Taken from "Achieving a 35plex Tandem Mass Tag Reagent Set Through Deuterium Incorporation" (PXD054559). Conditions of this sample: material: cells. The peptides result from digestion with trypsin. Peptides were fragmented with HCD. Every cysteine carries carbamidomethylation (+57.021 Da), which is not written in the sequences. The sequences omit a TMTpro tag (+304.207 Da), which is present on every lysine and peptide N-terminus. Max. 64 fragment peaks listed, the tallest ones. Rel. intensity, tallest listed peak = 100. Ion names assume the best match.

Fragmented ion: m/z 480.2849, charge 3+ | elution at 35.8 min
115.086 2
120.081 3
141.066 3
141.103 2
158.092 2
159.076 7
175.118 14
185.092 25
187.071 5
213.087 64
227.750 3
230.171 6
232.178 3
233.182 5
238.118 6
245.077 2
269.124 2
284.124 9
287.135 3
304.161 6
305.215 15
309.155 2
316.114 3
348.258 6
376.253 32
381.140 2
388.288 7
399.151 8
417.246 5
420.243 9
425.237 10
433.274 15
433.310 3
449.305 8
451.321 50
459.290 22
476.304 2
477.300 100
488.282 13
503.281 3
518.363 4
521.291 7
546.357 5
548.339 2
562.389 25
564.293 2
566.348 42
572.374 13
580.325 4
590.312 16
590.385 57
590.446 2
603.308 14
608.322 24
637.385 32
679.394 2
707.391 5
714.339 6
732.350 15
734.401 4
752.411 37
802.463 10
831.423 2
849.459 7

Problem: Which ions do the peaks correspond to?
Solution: 159.076: internal DA-CO; 185.092: internal PD-CO; 187.071: internal DA; 213.087: internal PD; 284.124: internal PDA; 305.215: cleaved tag; 348.258: a1; 376.253: b1; 399.151: internal PDAD; 425.237: y5++; 433.310: y1-H2O; 449.305: a2; 451.321: y1; 459.290: b2-H2O; 477.300: b2; 548.339: y2-H2O; 562.389: a3; 566.348: y2; 572.374: b3-H2O; 590.385: b3; 637.385: y3; 734.401: y4-H2O; 752.411: y4; 802.463: b5; 849.459: y5

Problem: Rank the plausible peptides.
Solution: ATLPDADK (99%)
Probable second peptide in the scan: DTSVEDALER, 3+, precursor 480.25. Ions: 175.118: y1; 304.161: y2; 417.246: y3; 488.282: y4; 521.291: b2; 603.308: y5; 608.322: b3; 707.391: b4; 732.350: y6; 831.423: y7